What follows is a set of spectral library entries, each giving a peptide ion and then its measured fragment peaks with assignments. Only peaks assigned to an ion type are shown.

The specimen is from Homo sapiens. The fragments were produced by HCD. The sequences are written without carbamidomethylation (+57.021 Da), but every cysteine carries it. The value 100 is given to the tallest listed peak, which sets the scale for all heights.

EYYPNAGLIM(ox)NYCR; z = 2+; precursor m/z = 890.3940
136.076  100 <immonium Y>
175.118  14 <y1>
265.117  80 <a2>
275.102  18 <b2-H2O>
283.139  32 <int(PNA)>
293.113  59 <b2>
335.148  6 <y2>
340.160  8 <int(PNAG)>
453.243  22 <int(PNAGL)>
498.211  7 <y3>
612.256  18 <y4>
662.809  38 <y11(2+)>
695.290  18 <y5-CH4SO>
744.341  7 <y12(2+)>
759.284  28 <y5>
808.373  24 <y6-CH4SO>
872.376  39 <y6>
921.452  8 <y7-CH4SO>
978.483  42 <y8-CH4SO>
985.448  8 <y7>
1042.477  49 <y8>
1049.514  22 <y9-CH4SO>
1113.510  33 <y9>
1163.564  16 <y10-CH4SO>
1227.562  25 <y10>
1324.609  59 <y11>
Estimated confidence: 0.99

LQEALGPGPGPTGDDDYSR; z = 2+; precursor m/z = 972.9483
175.120  10 <y1>
201.087  12 <int(EA)>
225.123  22 <b2-NH3>
242.149  90 <b2>
258.108  22 <int(QE)>
296.160  11 <int(EAL-H2O)>
311.135  13 <int(QEA-H2O)>
314.171  12 <int(EAL)>
329.146  21 <int(QEA)>
353.180  12 <b3-H2O>
371.191  21 <b3>
425.212  82 <y3>
442.229  25 <b4>
513.210  21 <y9(2+)>
655.265  54 <y5>
667.284  41 <y13(2+)>
695.793  56 <y14(2+)>
963.937  18 <parent-H2O(2+)>
1025.417  48 <y9>
1082.440  17 <y10>
1179.487  100 <y11>
1236.502  45 <y12>
1333.559  100 <y13>
1390.587  88 <y14>
1503.666  16 <y15>
Estimated confidence: 0.99

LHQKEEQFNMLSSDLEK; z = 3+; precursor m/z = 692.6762
147.113  26 <y1>
201.123  11 <int(LS)>
223.156  13 <a2>
251.150  67 <b2>
276.155  10 <y2>
379.209  14 <b3>
389.239  15 <y3>
520.763  17 <b8(2+)>
569.272  24 <b9-NH3(2+)>
577.784  28 <b9(2+)>
591.300  20 <y5>
634.792  15 <b10-NH3(2+)>
643.303  24 <b10(2+)>
654.979  25 <y16(3+)>
678.329  100 <y6>
686.668  14 <parent-H2O(3+)>
686.995  25 <parent-NH3(3+)>
791.414  80 <y7>
844.388  10 <b14(2+)>
849.411  10 <y14(2+)>
893.446  15 <b7>
904.926  31 <y15-NH3(2+)>
913.438  27 <y15(2+)>
922.456  53 <y8>
1036.499  43 <y9>
1040.515  9 <b8>
1183.576  22 <y10>
Estimated confidence: 0.99